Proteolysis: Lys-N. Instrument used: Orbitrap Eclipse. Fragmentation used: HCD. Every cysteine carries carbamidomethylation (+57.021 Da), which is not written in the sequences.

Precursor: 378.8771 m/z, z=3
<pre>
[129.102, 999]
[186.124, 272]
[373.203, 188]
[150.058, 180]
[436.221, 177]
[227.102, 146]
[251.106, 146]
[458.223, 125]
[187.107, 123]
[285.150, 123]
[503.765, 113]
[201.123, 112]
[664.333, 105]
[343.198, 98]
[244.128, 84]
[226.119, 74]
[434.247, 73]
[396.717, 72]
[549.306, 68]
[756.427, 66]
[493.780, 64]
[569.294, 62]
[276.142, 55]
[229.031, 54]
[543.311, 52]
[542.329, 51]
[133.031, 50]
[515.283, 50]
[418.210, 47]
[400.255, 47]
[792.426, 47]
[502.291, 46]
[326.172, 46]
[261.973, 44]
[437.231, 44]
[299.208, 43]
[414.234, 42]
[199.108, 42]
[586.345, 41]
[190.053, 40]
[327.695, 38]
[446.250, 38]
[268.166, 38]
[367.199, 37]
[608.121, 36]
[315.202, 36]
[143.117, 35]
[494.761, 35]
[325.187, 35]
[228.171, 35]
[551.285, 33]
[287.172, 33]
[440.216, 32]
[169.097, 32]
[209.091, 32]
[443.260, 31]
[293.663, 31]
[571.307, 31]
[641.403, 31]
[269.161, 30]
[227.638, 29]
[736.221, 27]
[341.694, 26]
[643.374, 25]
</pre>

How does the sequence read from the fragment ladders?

With m/z 378.8771 and charge 3+, the precursor has a neutral mass of 1133.609 Da.

Take water plus a proton (19.018) as the start and read the y series from the C-terminus:
y1 150.058: +131.040 = M
y2 251.106: +101.048 = T
y4 436.221: +185.115 = tentatively G + K, order unknown
y5 549.306: +113.085 = L/I
y6 664.333: +115.027 = D
y7 792.426: +128.093 = K
Subtracting the last y ion from MH+: 342.19 = tentatively R + W, order unknown

b series, read from the N-terminus, starting from a proton (1.007):
b2 244.128: +243.121 = tentatively D + K, or G + W, or R + S, order unknown
b3 343.198: +99.070 = V
b 756.427: +413.229 = a gap, not read here
Difference between MH+ less water and the last b ion: 360.18 = a gap, not read here

Joining the ladders at b 756.427 and y 436.221: 57.02 = G
Joining the ladders at b 756.427 and y 251.106: 128.09 = K

Combined: [gap 243.121]VKDLGKTM. These steps give only the mass of each gap. I and L are not distinguished.

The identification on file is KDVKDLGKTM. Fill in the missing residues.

KD weighs 243.122, for the gap of 243.121.
The peptide's calculated mass is 1133.611 Da.

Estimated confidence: 0.99
Peak annotations: 150.058 -> y1, 251.106 -> y2, 436.221 -> y4, 549.306 -> y5, 664.333 -> y6, 792.426 -> y7, 396.717 -> y7++, 446.250 -> y8++, 503.765 -> y9++, 244.128 -> b2, 343.198 -> b3, 293.663 -> b5++, 756.427 -> b7, 418.210 -> y4-H2O, 494.761 -> y9-H2O++, 226.119 -> b2-H2O, 227.102 -> b2-NH3, 325.187 -> b3-H2O, 326.172 -> b3-NH3, 227.638 -> b4-NH3++, 569.294 -> b5-NH3, 285.150 -> b5-NH3++, 341.694 -> b6-NH3++, 434.247 -> b8-NH3++, 315.202 -> a3, 373.203 -> p-NH3+++, 186.124 -> int GK, 228.171 -> int VK, 269.161 -> int GKT-H2O, 287.172 -> int GKT, 299.208 -> int LGK, 400.255 -> int LGKT, 414.234 -> int KDLG, 458.223 -> int DVKD